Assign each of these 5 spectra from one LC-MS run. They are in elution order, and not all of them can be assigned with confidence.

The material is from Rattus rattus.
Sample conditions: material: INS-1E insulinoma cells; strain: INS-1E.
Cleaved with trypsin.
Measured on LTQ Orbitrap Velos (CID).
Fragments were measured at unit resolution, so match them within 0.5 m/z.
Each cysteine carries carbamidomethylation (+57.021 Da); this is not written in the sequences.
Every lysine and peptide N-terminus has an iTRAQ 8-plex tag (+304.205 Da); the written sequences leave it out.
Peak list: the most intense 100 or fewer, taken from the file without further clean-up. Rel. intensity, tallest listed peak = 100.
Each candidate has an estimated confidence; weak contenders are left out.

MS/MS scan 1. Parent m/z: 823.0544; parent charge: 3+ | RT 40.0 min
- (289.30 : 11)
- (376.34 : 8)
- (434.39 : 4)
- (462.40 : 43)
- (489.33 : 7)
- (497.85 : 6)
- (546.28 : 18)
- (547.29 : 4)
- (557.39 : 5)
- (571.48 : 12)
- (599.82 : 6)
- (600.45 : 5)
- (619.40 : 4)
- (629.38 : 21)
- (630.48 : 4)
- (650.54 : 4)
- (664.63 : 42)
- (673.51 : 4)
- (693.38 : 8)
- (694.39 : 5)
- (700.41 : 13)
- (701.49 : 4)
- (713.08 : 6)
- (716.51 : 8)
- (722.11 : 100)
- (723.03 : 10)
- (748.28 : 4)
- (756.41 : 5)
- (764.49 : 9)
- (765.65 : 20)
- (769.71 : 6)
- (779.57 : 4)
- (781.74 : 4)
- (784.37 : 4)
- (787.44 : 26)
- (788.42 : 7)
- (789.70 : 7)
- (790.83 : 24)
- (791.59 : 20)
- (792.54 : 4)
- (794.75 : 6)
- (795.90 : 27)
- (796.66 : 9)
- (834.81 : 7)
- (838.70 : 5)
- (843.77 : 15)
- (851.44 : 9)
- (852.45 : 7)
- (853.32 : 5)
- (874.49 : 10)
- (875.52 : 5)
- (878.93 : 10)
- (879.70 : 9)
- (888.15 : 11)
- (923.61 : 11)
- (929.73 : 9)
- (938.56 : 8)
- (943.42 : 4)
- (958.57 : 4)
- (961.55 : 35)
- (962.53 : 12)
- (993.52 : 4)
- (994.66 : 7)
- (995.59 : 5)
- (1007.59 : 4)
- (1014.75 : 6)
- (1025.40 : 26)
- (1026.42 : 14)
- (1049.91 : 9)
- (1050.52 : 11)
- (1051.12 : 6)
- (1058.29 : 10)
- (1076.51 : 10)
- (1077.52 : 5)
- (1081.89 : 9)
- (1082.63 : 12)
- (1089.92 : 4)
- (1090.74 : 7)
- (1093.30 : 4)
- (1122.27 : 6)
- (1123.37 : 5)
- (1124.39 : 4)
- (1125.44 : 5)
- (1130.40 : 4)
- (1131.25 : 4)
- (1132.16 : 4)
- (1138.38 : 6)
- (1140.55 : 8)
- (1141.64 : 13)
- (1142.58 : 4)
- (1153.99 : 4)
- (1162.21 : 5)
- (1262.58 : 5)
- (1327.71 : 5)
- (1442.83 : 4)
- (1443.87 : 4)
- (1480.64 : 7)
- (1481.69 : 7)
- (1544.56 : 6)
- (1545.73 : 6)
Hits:
1. AIRYDAFGEDSSSAM(ox)GAENR | near certain
Assignments: 289.30 = y2, 546.28 = y5, 693.38 = y6, 851.44 = y8, 1025.40 = y10, 1140.55 = y11, 1544.56 = y15, 376.34 = b1, 923.61 = b5, 462.40 = b5(2+), 994.66 = b6, 1141.64 = b7, 571.48 = b7(2+), 599.82 = b8(2+), 1327.71 = b9, 664.63 = b9(2+), 1442.83 = b10, 722.11 = b10(2+), 765.65 = b11(2+), 888.15 = b14(2+), 961.55 = b15(2+), 878.93 = b14-H2O(2+), 764.49 = y7 or y15-NH3(2+), 547.29 = y5 M+1, 995.59 = b6 M+1, 1026.42 = y10 M+1, 1142.58 = b7 M+1, 1443.87 = b10 M+1, 1545.73 = y15 M+1

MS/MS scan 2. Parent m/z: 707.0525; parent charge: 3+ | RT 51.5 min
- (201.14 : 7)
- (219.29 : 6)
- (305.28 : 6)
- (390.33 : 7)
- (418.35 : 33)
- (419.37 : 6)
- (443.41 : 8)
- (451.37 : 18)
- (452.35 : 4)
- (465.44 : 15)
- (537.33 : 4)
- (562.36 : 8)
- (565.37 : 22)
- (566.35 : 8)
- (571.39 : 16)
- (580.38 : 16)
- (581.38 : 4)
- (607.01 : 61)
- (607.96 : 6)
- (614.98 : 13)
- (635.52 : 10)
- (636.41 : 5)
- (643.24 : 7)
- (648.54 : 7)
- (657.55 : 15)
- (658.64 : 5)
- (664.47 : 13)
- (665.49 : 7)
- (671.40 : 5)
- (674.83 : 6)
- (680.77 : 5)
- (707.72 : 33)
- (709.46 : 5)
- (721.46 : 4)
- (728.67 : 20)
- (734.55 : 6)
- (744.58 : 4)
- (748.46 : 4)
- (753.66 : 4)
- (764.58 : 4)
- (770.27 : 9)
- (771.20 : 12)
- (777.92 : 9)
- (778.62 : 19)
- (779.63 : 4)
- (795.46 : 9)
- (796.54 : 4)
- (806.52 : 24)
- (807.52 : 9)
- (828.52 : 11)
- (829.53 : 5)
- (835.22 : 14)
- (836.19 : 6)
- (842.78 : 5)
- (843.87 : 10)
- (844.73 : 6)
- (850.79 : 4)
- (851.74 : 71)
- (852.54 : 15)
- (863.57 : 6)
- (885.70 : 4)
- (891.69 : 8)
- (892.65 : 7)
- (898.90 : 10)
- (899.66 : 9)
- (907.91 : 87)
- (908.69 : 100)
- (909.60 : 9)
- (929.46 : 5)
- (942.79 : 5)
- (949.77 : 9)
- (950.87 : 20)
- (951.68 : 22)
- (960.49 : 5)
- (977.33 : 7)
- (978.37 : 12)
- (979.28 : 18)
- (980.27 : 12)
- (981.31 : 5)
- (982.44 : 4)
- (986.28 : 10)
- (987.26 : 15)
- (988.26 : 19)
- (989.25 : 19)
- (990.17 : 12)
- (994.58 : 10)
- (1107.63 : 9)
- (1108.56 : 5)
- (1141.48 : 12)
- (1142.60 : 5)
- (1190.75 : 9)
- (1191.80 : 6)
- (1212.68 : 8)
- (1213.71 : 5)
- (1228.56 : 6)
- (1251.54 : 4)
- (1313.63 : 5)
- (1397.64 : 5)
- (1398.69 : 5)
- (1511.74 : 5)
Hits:
1. IFVGGLSPDTPEEK + a sodium ion in place of a proton (+21.982 Da) (site open) | very likely
Assignments: 451.37 = y1, 580.38 = y2, 709.46 = y3, 806.52 = y4, 1141.48 = y7, 571.39 = y7(2+), 1228.56 = y8, 614.98 = y8(2+), 671.40 = y9(2+), 728.67 = y11(2+), 777.92 = y12(2+), 851.74 = y13(2+), 418.35 = b1, 565.37 = b2, 664.47 = b3, 721.46 = b4, 891.69 = b6, 1212.68 = b9, 607.01 = b9(2+), 1313.63 = b10, 657.55 = b10(2+), 835.22 = b13(2+), 648.54 = b10-H2O(2+), 390.33 = a1, 537.33 = a2, 863.57 = a6, 562.36 = y2-H2O or y7-H2O(2+), 419.37 = b1 M+1, 452.35 = y1 M+1, 566.35 = b2 M+1, 581.38 = y2 M+1, 665.49 = b3 M+1, 807.52 = y4 M+1, 1142.60 = y7 M+1, 1213.71 = b9 M+1

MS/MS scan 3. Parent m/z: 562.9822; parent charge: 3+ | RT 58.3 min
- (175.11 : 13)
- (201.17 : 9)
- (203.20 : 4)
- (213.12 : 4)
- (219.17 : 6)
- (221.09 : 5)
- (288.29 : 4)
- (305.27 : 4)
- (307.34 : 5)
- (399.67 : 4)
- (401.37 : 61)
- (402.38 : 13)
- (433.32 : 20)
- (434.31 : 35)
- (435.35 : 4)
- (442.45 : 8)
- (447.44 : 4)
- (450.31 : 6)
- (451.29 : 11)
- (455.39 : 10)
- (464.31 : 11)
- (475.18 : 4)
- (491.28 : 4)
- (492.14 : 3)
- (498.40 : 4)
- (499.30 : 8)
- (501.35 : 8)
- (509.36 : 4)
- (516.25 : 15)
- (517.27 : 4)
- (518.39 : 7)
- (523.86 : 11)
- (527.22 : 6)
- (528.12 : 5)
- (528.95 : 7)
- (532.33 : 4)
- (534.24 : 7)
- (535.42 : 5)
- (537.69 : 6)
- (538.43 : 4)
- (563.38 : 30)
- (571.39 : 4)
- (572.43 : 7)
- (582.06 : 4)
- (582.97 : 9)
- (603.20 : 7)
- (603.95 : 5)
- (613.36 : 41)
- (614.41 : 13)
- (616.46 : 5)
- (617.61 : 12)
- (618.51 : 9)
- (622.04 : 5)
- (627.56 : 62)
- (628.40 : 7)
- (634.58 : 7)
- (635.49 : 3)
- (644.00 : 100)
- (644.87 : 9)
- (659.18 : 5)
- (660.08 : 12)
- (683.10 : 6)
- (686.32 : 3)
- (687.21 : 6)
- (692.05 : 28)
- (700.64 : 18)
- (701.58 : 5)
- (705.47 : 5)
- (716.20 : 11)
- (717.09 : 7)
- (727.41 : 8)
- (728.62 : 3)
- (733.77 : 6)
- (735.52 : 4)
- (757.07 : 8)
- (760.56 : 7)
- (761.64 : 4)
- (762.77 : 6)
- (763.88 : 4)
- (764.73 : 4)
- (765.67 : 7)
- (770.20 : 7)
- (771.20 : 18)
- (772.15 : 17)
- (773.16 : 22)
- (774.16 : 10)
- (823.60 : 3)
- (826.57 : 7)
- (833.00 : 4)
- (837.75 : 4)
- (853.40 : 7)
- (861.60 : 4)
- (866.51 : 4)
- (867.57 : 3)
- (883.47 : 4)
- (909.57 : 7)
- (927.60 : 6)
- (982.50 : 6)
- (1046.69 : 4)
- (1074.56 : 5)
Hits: unassigned

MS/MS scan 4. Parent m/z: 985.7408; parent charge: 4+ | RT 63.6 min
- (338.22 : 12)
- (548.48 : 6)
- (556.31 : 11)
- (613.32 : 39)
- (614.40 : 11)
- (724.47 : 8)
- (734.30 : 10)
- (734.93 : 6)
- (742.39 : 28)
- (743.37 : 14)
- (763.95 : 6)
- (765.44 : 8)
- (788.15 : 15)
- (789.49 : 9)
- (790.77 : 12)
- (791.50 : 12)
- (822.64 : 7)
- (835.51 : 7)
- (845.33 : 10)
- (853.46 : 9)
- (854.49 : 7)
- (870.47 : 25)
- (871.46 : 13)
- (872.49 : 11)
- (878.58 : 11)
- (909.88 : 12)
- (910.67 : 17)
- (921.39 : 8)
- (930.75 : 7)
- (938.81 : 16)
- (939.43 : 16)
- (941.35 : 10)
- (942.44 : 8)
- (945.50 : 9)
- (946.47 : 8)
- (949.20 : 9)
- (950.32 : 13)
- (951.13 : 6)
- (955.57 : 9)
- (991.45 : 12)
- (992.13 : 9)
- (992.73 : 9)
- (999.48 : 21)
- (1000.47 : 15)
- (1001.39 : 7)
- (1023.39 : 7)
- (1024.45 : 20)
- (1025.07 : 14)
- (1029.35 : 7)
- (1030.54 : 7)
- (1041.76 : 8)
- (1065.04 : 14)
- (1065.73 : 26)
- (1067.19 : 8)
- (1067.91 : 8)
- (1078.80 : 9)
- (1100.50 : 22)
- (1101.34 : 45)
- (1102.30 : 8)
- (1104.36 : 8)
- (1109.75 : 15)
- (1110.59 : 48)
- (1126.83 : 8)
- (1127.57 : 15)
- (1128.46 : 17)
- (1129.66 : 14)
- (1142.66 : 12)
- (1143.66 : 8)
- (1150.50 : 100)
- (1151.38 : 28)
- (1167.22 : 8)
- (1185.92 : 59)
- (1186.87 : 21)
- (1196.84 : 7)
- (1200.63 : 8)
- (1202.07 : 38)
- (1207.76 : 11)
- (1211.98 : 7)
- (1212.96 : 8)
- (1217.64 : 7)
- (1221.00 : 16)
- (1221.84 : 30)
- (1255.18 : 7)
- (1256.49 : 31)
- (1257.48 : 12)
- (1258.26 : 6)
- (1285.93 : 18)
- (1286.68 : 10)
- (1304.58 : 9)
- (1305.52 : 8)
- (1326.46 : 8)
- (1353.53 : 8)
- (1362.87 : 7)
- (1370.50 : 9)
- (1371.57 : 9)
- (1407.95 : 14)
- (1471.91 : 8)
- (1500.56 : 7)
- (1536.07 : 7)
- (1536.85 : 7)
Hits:
1. YLIALYTKDEYFAVAAENEQEQEGW(diox)YR | very likely
Assignments: 338.22 = y2, 556.31 = y3, 613.32 = y4, 742.39 = y5, 870.47 = y6, 999.48 = y7, 1127.57 = y8, 1256.49 = y9, 1370.50 = y10, 878.58 = b5, 1041.76 = b6, 1142.66 = b7, 788.15 = b8(2+), 1150.50 = b14(2+), 1185.92 = b15(2+), 1285.93 = b17(2+), 1536.07 = b21(2+), 1353.53 = y10-NH3, 614.40 = y4 M+1, 743.37 = y5 M+1, 871.46 = y6 M+1, 1000.47 = y7 M+1, 1143.66 = b7 M+1, 1257.48 = y9 M+1, 1371.57 = y10 M+1

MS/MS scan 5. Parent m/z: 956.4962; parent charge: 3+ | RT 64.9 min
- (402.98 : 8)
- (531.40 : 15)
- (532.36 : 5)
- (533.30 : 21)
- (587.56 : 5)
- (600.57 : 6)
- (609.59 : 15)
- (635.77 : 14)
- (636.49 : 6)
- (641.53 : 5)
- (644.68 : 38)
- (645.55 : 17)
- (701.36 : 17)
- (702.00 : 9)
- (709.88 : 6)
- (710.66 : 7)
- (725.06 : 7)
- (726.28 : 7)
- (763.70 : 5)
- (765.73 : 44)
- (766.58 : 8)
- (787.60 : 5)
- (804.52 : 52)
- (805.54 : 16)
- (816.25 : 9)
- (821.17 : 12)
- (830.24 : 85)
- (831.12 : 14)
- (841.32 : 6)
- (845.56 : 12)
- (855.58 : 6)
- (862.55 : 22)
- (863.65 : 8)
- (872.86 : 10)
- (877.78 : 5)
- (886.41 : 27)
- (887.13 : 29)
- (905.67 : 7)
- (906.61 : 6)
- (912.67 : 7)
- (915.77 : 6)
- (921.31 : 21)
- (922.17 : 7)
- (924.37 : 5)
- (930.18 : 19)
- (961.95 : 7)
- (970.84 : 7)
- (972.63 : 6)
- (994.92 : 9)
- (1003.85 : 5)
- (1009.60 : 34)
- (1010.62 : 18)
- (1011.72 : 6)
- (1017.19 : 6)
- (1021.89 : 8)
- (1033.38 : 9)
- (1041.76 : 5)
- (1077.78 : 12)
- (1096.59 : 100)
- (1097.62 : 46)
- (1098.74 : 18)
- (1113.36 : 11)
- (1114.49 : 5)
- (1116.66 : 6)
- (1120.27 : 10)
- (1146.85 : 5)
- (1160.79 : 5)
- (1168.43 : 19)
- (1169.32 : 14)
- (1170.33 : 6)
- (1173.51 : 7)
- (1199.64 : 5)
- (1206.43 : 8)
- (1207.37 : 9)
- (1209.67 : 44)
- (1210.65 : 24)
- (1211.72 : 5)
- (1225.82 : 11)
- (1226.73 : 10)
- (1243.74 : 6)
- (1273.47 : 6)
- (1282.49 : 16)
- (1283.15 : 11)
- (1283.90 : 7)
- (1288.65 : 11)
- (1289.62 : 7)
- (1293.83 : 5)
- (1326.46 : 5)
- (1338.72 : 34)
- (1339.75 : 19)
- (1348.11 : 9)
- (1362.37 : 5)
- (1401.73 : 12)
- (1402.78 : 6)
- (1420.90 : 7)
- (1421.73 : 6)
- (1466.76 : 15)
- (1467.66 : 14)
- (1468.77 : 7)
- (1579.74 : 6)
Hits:
1. LDRDPASGTALQEISFW(diox)LNLER | likely
Assignments: 531.40 = y4, 862.55 = y6, 1009.60 = y7, 1096.59 = y8, 1209.67 = y9, 1338.72 = y10, 1466.76 = y11, 1168.43 = y20(2+), 1225.82 = y21(2+), 533.30 = b2, 804.52 = b4, 972.63 = b6, 1116.66 = b8, 609.59 = b9(2+), 1288.65 = b10, 1401.73 = b11, 701.36 = b11(2+), 765.73 = b12(2+), 830.24 = b13(2+), 886.41 = b14(2+), 930.18 = b15(2+), 1283.15 = b20(2+), 845.56 = y6-NH3, 1199.64 = b9-H2O, 821.17 = b13-H2O(2+), 644.68 = b10(2+) or y5, 532.36 = y4 M+1, 805.54 = b4 M+1, 863.65 = y6 M+1, 1010.62 = y7 M+1, 1097.62 = y8 M+1, 1210.65 = y9 M+1, 1289.62 = b10 M+1, 1339.75 = y10 M+1, 1402.78 = b11 M+1, 1467.66 = y11 M+1